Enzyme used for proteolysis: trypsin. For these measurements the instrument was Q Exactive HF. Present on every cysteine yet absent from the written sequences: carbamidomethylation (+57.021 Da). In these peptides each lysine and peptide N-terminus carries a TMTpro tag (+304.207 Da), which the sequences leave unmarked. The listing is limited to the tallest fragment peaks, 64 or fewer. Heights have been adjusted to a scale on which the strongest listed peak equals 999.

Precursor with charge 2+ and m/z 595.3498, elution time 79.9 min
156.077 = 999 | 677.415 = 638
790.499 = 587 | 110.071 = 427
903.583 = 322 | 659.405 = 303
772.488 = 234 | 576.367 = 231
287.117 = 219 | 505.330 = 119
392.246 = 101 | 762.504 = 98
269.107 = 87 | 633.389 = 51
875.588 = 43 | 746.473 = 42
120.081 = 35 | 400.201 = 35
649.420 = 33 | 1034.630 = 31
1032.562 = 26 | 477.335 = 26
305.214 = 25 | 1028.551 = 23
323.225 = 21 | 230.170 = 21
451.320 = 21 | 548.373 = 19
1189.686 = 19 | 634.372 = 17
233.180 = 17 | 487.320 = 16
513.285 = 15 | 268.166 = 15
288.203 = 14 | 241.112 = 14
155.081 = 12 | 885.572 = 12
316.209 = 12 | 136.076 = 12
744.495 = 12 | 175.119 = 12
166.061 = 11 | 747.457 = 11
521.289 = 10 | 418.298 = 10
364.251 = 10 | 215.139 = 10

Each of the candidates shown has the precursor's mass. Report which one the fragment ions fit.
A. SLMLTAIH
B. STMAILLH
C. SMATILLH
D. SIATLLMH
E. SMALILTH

Candidate D: SIATLLMH. The b and y ions that match come to 4 for A, 3 for B, 3 for C, 11 for D and 3 for E.

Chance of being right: 99%
Marked peaks:
  110.071 imm(H)
  156.077 y1
  215.139 int(TL)
  269.107 y2-H2O
  287.117 y2
  305.214 tag ion
  364.251 a1
  392.246 b1
  400.201 y3
  477.335 a2
  487.320 b2-H2O
  505.330 b2
  513.285 y4
  548.373 a3
  576.367 b3
  649.420 a4
  659.405 b4-H2O
  677.415 b4
  762.504 a5
  772.488 b5-H2O
  790.499 b5
  875.588 a6
  885.572 b6-H2O
  903.583 b6
  1034.630 b7
  1189.686 prec